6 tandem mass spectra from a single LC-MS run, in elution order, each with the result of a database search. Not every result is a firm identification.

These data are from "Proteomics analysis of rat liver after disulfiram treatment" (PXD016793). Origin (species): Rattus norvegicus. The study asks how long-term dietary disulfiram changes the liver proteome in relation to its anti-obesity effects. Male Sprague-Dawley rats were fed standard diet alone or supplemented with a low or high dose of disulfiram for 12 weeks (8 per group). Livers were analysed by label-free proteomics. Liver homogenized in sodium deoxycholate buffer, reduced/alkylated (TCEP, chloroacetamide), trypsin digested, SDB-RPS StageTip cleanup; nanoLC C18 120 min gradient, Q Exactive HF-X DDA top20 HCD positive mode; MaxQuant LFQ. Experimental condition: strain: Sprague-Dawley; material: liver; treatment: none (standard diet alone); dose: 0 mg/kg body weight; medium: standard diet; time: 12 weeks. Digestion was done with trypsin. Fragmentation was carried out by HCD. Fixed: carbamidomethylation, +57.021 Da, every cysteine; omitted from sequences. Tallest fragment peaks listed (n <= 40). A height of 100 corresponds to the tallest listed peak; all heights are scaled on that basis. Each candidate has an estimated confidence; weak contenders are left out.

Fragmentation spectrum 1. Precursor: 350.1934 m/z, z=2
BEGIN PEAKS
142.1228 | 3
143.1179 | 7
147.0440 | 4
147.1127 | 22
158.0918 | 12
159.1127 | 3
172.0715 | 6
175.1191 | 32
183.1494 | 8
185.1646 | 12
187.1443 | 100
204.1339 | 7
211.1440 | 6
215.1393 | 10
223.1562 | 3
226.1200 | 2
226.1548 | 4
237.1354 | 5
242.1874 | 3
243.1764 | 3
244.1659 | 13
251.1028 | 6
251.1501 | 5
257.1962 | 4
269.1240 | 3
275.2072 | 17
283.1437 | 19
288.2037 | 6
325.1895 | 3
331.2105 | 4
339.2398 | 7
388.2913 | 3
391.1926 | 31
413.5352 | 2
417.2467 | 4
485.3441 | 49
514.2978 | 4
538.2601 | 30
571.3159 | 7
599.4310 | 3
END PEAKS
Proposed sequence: GAGPEIR - 0.99
Theoretical neutral mass: 698.3711 Da
Protein's organism: Rattus norvegicus
Residues whose order the peaks leave open: G1-A2
Fragment annotation: 158.0918 a3, 175.1191 y1, 283.1437 b4, 288.2037 y2, 417.2467 y3, 514.2978 y4, 571.3159 y5

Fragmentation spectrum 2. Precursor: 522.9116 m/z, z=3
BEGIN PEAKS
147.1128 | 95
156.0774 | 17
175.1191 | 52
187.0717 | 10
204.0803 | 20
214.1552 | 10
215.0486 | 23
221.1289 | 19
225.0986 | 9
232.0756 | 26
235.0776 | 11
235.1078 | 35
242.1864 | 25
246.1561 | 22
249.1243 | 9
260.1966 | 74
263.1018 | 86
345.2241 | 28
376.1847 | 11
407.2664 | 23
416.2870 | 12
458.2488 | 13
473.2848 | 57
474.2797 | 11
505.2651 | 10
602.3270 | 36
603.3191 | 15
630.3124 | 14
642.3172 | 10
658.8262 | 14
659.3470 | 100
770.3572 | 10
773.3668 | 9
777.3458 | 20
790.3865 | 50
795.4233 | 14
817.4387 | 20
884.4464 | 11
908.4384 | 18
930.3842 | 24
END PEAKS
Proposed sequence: LKEGDSM[Oxidation]MGEQVAR - 0.99
Theoretical neutral mass: 1565.7178 Da
Protein's organism: Rattus norvegicus
Residues whose order the peaks leave open: L1-K2, E3-S6
Fragment annotation: 175.1191 y1, 242.1864 b2, 246.1561 y2, 345.2241 y3, 473.2848 y4, 602.3270 y5, 630.3124 b6, 642.3172 y6-NH3, 659.3470 y6, 773.3668 y7-NH3, 777.3458 b7, 790.3865 y7

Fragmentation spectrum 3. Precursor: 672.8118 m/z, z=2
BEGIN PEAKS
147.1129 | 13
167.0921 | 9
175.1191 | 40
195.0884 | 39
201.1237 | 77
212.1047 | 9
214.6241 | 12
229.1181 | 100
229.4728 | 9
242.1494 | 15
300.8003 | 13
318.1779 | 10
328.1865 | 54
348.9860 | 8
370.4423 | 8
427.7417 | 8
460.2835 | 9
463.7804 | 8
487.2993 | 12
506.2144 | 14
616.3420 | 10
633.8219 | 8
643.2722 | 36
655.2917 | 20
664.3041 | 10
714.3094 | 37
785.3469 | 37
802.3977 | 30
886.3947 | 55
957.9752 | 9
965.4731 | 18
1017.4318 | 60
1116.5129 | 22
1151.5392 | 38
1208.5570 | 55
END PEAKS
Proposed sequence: DIVMTAAHCNGR - 0.99
Theoretical neutral mass: 1343.6074 Da
Residues whose order the peaks leave open: D1-I2, C9-G11
Fragment annotation: 175.1191 y1, 201.1237 a2, 229.1181 b2, 328.1865 b3, 506.2144 y4, 643.2722 y5, 664.3041 precursor-NH3 2+, 714.3094 y6, 785.3469 y7, 886.3947 y8, 1017.4318 y9, 1116.5129 y10

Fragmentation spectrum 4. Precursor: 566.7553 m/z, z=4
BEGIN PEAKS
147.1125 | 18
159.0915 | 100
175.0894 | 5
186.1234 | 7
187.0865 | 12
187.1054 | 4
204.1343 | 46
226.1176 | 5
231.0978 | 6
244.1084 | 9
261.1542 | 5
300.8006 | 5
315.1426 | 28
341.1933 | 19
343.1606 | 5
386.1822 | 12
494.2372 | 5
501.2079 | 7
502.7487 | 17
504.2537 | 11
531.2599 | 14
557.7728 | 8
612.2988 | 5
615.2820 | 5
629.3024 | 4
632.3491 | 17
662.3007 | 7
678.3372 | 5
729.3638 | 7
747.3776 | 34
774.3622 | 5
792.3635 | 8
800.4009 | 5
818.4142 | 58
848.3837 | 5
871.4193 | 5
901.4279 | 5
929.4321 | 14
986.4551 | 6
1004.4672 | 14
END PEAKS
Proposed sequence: AKDAPEEEAMESSVREDENK - 0.60; other - 0.40
Fragment annotation: 147.1125 y1, 187.0865 y3-NH3 2+, 244.1084 y4-H2O 2+, 261.1542 y2, 612.2988 b6, 662.3007 y11 2+, 871.4193 y7-H2O

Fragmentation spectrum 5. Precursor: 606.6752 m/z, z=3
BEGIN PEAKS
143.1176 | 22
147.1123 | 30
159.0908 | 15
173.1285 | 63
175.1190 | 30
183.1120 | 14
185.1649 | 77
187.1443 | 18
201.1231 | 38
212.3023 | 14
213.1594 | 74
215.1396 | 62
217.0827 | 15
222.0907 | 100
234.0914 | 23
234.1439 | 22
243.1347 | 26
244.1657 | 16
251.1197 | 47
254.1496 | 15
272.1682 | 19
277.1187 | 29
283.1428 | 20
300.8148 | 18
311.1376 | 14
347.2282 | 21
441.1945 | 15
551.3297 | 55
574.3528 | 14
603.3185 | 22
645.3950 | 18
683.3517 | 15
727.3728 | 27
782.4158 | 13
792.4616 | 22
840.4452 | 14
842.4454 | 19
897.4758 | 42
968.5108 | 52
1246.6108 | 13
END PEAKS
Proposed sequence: VLVTAAAGGTGQFAVQLSK - 0.90
Theoretical neutral mass: 1817.0047 Da
Protein's organism: Rattus norvegicus
Residues whose order the peaks leave open: V1-L2, V3-Q12, V15-Q16
Fragment annotation: 147.1123 y1, 185.1649 a2, 213.1594 b2, 234.1439 y2, 347.2282 y3, 574.3528 y5, 645.3950 y6, 792.4616 y7

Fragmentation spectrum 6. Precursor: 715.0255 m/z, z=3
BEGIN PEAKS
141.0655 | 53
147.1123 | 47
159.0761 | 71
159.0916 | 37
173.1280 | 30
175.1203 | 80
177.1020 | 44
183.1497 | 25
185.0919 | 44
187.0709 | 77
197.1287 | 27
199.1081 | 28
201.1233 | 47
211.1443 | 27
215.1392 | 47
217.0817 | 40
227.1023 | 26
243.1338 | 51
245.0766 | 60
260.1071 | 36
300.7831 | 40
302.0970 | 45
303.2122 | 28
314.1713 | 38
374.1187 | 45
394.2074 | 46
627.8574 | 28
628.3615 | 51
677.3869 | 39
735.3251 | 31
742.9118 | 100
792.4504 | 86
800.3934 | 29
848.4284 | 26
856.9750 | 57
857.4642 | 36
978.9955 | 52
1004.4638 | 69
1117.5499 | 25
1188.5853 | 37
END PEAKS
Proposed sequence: GEDEEVMVNNFRPLQPLR - 0.90
Theoretical neutral mass: 2142.0528 Da
Protein's organism: Rattus norvegicus
Residues whose order the peaks leave open: G1-E2, N9-L17
Fragment annotation: 159.0761 a2, 175.1203 y1, 187.0709 b2, 302.0970 b3, 374.1187 int(EDE), 627.8574 y10 2+, 677.3869 y11 2+, 742.9118 y12 2+, 792.4504 y13 2+, 856.9750 y14 2+, 978.9955 y16 2+